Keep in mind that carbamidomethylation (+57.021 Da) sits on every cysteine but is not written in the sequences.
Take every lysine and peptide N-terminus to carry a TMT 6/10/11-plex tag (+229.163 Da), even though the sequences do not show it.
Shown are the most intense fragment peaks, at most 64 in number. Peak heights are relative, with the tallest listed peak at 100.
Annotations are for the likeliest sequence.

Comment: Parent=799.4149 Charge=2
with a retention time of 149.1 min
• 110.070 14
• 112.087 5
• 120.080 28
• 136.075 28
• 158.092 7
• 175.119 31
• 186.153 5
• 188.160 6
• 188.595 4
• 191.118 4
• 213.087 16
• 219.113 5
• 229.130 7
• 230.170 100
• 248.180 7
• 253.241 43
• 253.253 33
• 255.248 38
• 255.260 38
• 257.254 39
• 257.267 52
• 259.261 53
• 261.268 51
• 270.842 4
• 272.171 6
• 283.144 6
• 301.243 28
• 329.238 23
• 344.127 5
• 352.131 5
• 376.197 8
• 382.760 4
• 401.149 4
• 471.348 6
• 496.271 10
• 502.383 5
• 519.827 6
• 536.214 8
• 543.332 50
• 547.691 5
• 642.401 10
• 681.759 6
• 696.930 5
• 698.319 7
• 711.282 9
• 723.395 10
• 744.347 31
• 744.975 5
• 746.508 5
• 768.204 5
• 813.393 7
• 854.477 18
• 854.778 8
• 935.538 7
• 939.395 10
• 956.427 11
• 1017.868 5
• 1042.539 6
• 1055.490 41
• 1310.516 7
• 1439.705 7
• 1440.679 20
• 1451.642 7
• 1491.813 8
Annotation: y1 (175.119), y6 (744.347), y8 (956.427), y9 (1055.490), b1 (329.238), b3 (543.332), b4 (642.401), b6 (854.477), b8 (1042.539), y1-NH3 (158.092), y2-NH3 (229.130), y3-NH3 (376.197), y8-NH3 (939.395), a1 (301.243), internal PDM (344.127), internal MGY (352.131), internal PDMG (401.149), internal PDMGYF (711.282), immonium R-NH3 (112.087), immonium F (120.080), immonium Y (136.075), intact tag (230.170)
Sequence: VVDVPDMGYFAR, 0.99
Modifications: only the fixed ones
Theoretical neutral mass: 1596.8173 Da
Error: -1.3 ppm
Matched intensity: 44%
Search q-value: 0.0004
Species: Mytilus galloprovincialis
Measured neutral mass: 1596.815 Da
Order not shown by the fragments: V2-D3, P5-D6, M7-G8, Y9-A11

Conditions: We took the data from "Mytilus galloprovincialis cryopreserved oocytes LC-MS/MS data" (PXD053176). Sample from Mytilus galloprovincialis. Enzyme used for proteolysis: trypsin. MS/MS acquired on LTQ Orbitrap Elite.